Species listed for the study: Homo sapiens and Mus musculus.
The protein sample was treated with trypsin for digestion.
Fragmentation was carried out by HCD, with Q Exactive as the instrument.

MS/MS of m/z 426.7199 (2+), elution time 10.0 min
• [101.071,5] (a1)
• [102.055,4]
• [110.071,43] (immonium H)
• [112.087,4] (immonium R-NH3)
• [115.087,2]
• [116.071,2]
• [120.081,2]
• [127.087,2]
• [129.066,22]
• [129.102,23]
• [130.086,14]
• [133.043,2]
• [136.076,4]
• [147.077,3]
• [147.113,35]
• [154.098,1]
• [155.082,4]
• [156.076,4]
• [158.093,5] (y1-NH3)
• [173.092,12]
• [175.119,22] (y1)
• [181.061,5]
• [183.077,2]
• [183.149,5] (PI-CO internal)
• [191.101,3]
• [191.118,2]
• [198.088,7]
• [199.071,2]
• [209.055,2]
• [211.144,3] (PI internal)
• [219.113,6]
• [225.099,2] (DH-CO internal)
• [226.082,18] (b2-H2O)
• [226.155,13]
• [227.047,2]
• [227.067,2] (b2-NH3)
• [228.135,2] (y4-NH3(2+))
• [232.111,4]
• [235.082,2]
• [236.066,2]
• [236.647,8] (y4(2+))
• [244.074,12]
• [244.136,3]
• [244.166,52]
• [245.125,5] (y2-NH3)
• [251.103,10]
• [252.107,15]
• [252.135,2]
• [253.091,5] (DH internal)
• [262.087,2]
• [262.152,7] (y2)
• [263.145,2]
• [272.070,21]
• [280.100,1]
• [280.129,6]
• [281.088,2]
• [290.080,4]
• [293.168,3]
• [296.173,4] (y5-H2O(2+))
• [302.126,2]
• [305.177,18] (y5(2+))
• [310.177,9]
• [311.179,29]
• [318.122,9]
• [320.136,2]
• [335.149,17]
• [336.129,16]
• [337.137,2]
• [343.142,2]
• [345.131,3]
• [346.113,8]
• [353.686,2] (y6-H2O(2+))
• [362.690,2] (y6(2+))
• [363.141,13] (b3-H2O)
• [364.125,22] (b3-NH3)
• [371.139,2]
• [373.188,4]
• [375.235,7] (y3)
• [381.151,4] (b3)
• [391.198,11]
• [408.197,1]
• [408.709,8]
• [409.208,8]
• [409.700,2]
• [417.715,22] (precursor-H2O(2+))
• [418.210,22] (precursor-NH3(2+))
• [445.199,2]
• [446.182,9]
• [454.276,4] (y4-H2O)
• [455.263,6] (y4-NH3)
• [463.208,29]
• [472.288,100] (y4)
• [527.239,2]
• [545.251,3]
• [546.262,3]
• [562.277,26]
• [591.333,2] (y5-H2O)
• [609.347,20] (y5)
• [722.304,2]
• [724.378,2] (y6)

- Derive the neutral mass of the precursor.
  A neutral mass of 851.425 Da follows from (m/z − 1.00728) × 2.

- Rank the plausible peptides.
  QDHPISR
ID confidence: high
Other contenders: none found

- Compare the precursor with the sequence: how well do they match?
  The computed m/z is 426.7198; the error is therefore +0.3 ppm.